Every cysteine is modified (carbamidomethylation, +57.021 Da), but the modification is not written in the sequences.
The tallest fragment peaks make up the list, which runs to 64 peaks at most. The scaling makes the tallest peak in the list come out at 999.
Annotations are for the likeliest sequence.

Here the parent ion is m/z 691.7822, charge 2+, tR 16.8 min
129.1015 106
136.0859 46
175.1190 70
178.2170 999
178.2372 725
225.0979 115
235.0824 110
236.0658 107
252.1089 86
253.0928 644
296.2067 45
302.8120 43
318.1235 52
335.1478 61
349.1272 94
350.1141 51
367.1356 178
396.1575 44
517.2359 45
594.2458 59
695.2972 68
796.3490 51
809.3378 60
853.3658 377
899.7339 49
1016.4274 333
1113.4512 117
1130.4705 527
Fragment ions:
m/z 175.1190: y(1)
m/z 335.1478: y(2)
m/z 594.2458: y(4)
m/z 695.2972: y(5)
m/z 796.3490: y(6)
m/z 853.3658: y(7)
m/z 1016.4274: y(8)
m/z 1130.4705: y(9)
m/z 253.0928: b(2)
m/z 367.1356: b(3)
m/z 318.1235: y(2)-NH3
m/z 1113.4512: y(9)-NH3
m/z 235.0824: b(2)-H2O
m/z 349.1272: b(3)-H2O
m/z 225.0979: a(2)
m/z 252.1089: int HN
Rank 1: DHNYGTTCVCR, probability 0.99
Formula: C54H83N19O20S2 | Bond coverage: 8 of 10 | From protein: (thale cress) hypothetical protein (At4g21110, A0A384L3G1) | Protein positions: 110-120 | Order not shown by the fragments: D1-H2, C8-V9

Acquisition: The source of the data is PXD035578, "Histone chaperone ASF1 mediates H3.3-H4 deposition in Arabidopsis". The origin of the sample is Arabidopsis thaliana. Conditions of this sample: strain: Col-0; method: IP-MS, 140 min gradient, Orbitrap. The protease here was trypsin. Fragmentation mode: HCD.